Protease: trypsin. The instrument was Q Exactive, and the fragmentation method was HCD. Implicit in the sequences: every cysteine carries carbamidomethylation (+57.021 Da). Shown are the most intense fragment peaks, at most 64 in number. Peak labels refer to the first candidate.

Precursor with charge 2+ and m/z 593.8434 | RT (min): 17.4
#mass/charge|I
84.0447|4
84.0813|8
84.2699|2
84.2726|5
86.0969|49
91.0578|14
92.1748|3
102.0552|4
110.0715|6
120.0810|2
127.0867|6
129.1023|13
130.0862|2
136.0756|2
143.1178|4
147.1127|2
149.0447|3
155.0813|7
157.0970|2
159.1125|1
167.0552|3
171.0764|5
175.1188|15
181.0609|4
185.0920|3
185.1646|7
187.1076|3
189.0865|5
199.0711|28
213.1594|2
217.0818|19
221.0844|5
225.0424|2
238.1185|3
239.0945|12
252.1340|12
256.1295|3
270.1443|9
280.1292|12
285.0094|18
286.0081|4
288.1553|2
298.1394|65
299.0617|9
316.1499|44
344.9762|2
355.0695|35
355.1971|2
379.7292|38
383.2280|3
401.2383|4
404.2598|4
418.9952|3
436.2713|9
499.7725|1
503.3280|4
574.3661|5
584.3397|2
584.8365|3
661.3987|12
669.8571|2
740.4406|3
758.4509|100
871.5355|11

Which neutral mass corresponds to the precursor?
1185.672 Da, obtained as 2 × (m/z − 1.00728).

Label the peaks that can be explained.
| m/z | ion |
|---|---|
| 175.1188 | y1 +R |
| 404.2598 | y3 +TK |
| 503.3280 | y4 +V |
| 574.3661 | y5 +A |
| 661.3987 | y6 +S |
| 758.4509 | y7 +P |
| 379.7292 | y7 2+ |
| 871.5355 | y8 +L |
| 436.2713 | y8 2+ |
| 217.0818 | b2 +ES |
| 316.1499 | b3 +V |
| 740.4406 | y7-H2O |
| 199.0711 | b2-H2O |
| 298.1394 | b3-H2O |
| 102.0552 | a1 |
| 189.0865 | a2 |
| 288.1553 | a3 |
| 584.8365 | precursor-H2O 2+ |
| 157.0970 | internal PS-CO |
| 159.1125 | internal SV-CO |
| 185.0920 | internal PS |
| 185.1646 | internal VL-CO |
| 187.1076 | internal SV |
| 213.1594 | internal VL |
| 238.1185 | internal PSA-H2O |
| 256.1295 | internal PSA |
| 355.1971 | internal PSAV |
| 584.3397 | internal PSAVTK |
| 84.0447 | immonium E-H2O |
| 84.0813 | immonium K-NH3 |
| 86.0969 | immonium L/I |

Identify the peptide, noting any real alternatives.
1. ESVLPSAVTKR (confidence 0.99)

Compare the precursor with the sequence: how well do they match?
Calculated m/z: 593.8431; error: +0.4 ppm.

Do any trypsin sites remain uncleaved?
The sequence shows 1: after K10.

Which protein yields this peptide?
Transketolase (tktA, B6EMW0), residues 599 to 609.